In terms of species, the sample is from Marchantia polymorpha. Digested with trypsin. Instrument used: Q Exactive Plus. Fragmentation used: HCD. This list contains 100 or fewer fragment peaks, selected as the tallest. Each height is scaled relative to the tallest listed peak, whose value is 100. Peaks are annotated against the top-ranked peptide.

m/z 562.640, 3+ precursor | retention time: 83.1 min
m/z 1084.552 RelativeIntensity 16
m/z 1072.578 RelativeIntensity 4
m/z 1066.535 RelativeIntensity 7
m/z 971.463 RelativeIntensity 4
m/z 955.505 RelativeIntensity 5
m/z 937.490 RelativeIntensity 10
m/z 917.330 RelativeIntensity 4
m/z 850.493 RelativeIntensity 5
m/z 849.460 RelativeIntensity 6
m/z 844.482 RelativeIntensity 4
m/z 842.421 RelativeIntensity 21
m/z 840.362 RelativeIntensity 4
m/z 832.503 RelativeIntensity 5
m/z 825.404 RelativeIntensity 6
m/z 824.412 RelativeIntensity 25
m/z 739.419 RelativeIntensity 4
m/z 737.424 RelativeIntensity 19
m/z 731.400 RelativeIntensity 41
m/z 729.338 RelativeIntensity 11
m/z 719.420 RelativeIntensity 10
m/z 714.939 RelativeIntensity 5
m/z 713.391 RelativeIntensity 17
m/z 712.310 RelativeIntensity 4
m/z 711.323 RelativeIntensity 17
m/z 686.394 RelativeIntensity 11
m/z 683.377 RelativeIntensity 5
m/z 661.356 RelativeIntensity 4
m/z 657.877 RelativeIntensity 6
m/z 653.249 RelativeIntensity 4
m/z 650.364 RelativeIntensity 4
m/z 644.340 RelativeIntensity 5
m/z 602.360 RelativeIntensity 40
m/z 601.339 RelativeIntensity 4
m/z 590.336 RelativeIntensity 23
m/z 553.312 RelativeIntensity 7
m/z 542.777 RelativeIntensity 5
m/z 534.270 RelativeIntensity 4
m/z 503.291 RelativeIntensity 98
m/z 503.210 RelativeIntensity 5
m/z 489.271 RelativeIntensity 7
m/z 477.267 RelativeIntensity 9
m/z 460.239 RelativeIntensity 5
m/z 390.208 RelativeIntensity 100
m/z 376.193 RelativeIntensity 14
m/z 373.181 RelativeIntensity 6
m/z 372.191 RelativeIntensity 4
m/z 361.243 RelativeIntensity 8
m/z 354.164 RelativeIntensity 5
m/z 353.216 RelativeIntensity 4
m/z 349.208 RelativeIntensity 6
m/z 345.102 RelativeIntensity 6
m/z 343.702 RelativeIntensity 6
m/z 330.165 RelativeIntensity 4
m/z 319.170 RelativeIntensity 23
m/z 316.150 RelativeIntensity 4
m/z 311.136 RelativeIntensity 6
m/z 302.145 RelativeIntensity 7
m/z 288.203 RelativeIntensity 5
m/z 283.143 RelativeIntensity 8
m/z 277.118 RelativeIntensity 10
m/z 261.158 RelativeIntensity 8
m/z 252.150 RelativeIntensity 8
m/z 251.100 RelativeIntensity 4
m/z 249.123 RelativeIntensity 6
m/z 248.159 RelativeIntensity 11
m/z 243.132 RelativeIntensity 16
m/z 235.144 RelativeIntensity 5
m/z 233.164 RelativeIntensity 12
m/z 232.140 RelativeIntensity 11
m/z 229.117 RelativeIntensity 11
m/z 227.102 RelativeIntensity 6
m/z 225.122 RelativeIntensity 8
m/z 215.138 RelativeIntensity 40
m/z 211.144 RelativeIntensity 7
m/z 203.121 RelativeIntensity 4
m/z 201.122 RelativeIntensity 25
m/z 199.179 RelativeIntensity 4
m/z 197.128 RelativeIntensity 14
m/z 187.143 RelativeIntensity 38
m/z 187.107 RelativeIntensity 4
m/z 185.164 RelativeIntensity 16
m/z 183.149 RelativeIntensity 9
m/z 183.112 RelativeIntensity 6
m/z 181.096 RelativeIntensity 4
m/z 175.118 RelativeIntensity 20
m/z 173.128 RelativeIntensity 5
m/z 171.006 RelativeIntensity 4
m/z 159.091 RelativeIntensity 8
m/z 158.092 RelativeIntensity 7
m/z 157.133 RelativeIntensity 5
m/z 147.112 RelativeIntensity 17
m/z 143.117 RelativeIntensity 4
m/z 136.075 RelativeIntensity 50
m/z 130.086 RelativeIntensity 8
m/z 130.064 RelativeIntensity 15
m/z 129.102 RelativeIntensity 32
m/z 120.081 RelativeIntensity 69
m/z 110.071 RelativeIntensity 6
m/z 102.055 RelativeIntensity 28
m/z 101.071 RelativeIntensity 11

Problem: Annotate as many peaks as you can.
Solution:
175.118 y1
232.140 y2
319.170 y3
390.208 y4
503.291 y5
252.150 y5^2
602.360 y6
731.400 y7
844.482 y8
243.132 b2
729.338 b6
842.421 b7
955.505 b8
1084.552 b9
542.777 b9^2
158.092 y1-NH3
302.145 y3-NH3
373.181 y4-NH3
713.391 y7-H2O
225.122 b2-H2O
354.164 b3-H2O
711.323 b6-H2O
712.310 b6-NH3
824.412 b7-H2O
937.490 b8-H2O
1066.535 b9-H2O
102.055 a1
215.138 a2
201.122 int. DI-CO
229.117 int. DI

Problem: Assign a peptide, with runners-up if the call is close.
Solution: ELENKDILEVIASGR, probability 99%

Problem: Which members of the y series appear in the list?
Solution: y1, y2, y3, y4, y5, y6, y7 and y8.

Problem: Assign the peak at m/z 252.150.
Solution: That peak, m/z 252.150, is y5^2: the last 5 residues (IASGR), charge 2+.